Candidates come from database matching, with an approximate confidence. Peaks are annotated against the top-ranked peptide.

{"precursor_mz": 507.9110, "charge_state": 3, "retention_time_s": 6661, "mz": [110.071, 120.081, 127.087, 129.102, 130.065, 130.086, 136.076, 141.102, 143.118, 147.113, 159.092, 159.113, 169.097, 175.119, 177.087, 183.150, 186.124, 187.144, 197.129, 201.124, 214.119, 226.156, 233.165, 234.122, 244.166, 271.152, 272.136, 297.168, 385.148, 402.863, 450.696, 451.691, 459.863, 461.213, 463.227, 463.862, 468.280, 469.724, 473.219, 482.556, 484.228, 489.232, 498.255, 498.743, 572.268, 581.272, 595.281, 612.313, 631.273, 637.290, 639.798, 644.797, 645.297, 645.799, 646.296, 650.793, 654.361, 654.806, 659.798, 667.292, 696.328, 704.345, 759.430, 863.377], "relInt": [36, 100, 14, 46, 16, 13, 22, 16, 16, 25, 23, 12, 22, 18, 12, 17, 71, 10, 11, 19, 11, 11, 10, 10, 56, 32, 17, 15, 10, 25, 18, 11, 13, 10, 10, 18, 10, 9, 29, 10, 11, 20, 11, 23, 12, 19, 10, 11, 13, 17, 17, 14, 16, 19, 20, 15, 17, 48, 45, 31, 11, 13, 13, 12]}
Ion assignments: 147.11 is y1 +K, 244.17 is y2 +P, 581.27 is y9^2, 654.81 is y10^2 +F, 704.35 is y11^2 +V, 214.12 is b2 +NV, 129.10 is y1-H2O, 130.09 is y1-NH3, 226.16 is y2-H2O, 572.27 is y9-H2O^2, 645.80 is y10-H2O^2, 646.30 is y10-NH3^2, 631.27 is b10-NH3^2, 186.12 is a2, 120.08 is F immonium
Match: NVFSFFLNRDPK with a calcium ion in place of two protons (+37.947 Da); the site is not settled, 0.90
Observed mass: 1520.711 Da

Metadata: Sample origin: Bos taurus. Sample details: material: rod outer segment membranes. Enzymatic digestion was performed using trypsin. Which instrument and fragmentation? Orbitrap Exploris 480 and HCD.